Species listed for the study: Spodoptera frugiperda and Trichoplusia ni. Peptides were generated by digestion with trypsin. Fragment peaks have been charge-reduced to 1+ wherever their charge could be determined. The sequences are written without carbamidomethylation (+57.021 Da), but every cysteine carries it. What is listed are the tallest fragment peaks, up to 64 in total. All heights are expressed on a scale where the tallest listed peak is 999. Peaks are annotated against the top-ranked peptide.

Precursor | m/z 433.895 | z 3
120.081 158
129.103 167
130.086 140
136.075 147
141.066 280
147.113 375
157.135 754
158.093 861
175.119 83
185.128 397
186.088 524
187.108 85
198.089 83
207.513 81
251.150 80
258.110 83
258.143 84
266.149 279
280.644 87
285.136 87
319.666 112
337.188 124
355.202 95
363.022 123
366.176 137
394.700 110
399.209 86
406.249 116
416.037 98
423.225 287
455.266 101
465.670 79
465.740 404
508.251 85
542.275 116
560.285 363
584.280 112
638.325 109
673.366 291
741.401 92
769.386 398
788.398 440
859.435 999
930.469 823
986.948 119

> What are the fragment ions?
147.113 [y1 +K] | 423.225 [y3 +FE] | 560.285 [y4 +H] | 280.644 [y4²⁺] | 673.366 [y5 +L] | 337.188 [y5²⁺] | 788.398 [y6 +D] | 394.700 [y6²⁺] | 859.435 [y7 +A] | 930.469 [y8 +A] | 465.740 [y8²⁺] | 186.088 [b2 +NA] | 129.103 [y1-H2O] | 130.086 [y1-NH3] | 258.143 [y2-H2O] | 542.275 [y4-H2O] | 158.093 [a2] | 157.135 [int. AL-CO] | 185.128 [int. AL] | 251.150 [int. LH] | 258.110 [int. AAD] | 285.136 [int. HF] | 366.176 [int. DLH] | 120.081 [F immonium]

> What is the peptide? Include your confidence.
#1 NAALAADLHFEK, probability 0.99

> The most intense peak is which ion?
m/z 859.435 represents y7, namely the last 7 residues (ADLHFEK), charge 1+.

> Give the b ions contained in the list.
b2.

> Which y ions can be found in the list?
y1, y3, y4, y5, y6, y7 and y8.